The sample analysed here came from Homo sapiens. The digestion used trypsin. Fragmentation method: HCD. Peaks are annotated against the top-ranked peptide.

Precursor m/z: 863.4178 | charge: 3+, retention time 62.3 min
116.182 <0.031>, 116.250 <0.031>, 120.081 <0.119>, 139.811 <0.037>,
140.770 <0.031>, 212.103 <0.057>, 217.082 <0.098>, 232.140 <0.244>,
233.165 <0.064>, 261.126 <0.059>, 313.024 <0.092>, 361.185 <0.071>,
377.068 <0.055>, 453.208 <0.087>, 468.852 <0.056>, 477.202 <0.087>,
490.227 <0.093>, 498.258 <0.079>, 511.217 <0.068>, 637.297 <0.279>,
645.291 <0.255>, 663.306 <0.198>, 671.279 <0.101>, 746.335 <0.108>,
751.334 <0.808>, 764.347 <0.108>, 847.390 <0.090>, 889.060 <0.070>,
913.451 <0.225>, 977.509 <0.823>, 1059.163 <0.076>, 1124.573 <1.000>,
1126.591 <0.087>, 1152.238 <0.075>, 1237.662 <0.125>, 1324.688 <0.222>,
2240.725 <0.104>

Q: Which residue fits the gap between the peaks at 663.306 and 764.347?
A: Measured gap 101.041 versus residue mass 101.048: a match to threonine (T).

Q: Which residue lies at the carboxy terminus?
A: Arginine, symbol R.

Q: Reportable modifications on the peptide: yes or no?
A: Yes (oxidation on M4).

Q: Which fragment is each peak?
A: [(120.081, "Imm-F"), (212.103, "internal PN"), (217.082, "b(2)"), (232.140, "y(2)"), (261.126, "internal LM[+15.9949]"), (361.185, "y(3)"), (477.202, "b(4)"), (490.227, "y(4)"), (637.297, "y(5)"), (645.291, "b(6)-H2O"), (663.306, "b(6)"), (746.335, "b(7)-H2O"), (751.334, "y(6)"), (764.347, "b(7)"), (847.390, "y(7)-NH3"), (977.509, "y(8)"), (1124.573, "y(9)"), (1237.662, "y(10)"), (1324.688, "y(11)")]

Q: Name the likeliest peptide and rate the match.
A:
  SELM[+15.9949]SVTPNTGMSLFIINFEEGR (confidence 99%)